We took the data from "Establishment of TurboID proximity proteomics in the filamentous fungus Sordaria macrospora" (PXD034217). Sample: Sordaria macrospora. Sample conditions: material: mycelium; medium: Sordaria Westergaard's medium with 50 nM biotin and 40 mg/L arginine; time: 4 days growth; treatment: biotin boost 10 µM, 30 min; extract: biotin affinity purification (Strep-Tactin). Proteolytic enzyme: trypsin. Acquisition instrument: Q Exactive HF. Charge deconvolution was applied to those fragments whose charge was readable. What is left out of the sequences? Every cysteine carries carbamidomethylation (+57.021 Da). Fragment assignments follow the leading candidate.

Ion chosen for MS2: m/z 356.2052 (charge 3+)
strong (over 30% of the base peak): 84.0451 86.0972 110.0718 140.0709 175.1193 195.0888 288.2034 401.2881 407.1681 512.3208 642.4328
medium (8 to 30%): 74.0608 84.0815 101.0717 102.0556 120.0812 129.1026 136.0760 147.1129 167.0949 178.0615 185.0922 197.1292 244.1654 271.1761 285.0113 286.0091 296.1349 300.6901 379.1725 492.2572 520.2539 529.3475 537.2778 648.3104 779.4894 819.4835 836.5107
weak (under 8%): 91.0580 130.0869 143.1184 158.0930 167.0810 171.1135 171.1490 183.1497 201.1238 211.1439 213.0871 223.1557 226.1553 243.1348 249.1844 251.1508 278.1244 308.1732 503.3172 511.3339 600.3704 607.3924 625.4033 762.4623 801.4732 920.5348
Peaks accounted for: y1 +R at 175.1193, y2 +L at 288.2034, y3 +I at 401.2881, y4 +Q at 529.3475, y5 +I at 642.4328, y6 +H at 779.4894, y7 +G at 836.5107, y1-NH3 at 158.0930, y2-NH3 at 271.1761, y4-H2O at 511.3339, y4-NH3 at 512.3208, y5-NH3 at 625.4033, y6-NH3 at 762.4623, y7-NH3 at 819.4835, y8-NH3 at 920.5348, b2-H2O at 213.0871, b4-H2O at 407.1681, b5-H2O at 520.2539, b6-H2O at 648.3104, a1 at 102.0556, internal-GH-CO at 167.0949, internal-GH at 195.0888, internal-HI-CO at 223.1557, internal-HI at 251.1508, internal-TGH-H2O at 278.1244, internal-TGH at 296.1349, internal-GHI at 308.1732, immonium T at 74.0608, immonium E-H2O at 84.0451, immonium L/I at 86.0972, immonium Q at 101.0717, immonium H at 110.0718
Putative IDs:
- ETGHIQILR [0.99]
Error: +0.6 ppm | Intensity explained: 67% | Stretches of unproven order: E1-T2